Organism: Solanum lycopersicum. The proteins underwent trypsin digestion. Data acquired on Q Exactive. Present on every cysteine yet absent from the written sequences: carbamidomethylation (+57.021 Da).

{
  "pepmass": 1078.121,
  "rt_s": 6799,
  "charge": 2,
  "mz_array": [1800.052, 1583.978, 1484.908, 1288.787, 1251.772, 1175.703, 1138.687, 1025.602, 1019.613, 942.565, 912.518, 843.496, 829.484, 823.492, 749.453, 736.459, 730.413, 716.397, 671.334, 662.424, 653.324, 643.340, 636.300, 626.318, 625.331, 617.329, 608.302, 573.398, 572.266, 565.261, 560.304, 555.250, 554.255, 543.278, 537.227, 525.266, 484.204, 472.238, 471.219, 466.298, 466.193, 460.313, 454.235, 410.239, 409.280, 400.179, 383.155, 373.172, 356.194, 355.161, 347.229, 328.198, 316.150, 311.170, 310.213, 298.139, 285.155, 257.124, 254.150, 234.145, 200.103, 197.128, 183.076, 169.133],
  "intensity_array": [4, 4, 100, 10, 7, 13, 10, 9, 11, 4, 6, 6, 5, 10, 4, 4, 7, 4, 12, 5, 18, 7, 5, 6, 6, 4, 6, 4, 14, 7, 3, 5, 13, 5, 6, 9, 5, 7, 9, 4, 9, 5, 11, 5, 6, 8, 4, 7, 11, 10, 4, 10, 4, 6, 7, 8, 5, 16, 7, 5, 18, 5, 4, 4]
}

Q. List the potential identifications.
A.
1) AQGVDTVPVLVGPVSYLLLSK (confident)

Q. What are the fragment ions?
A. y2+ at 234.145; y3+ at 347.229; y4+ at 460.313; y5+ at 573.398; y6+ at 736.459; y7+ at 823.492; y9+ at 1019.613; y11+ at 1175.703; y12+ at 1288.787; y14+ at 1484.908; y15+ at 1583.978; y17+ at 1800.052; b2+ at 200.103; b3+ at 257.124; b4+ at 356.194; b5+ at 471.219; b6+ at 572.266; b7+ at 671.334; b2-NH3+ at 183.076; b6-H2O+ at 554.255; b7-H2O+ at 653.324; a4+ at 328.198; a7+ at 643.340; internal VP-CO at 169.133; internal VP at 197.128; internal VGP at 254.150; internal QGV at 285.155; internal VDT-H2O at 298.139; internal PVL at 310.213; internal VDT at 316.150; internal GVDT at 373.172; internal QGVD at 400.179; internal VPVL at 409.280; internal PVSYL at 560.304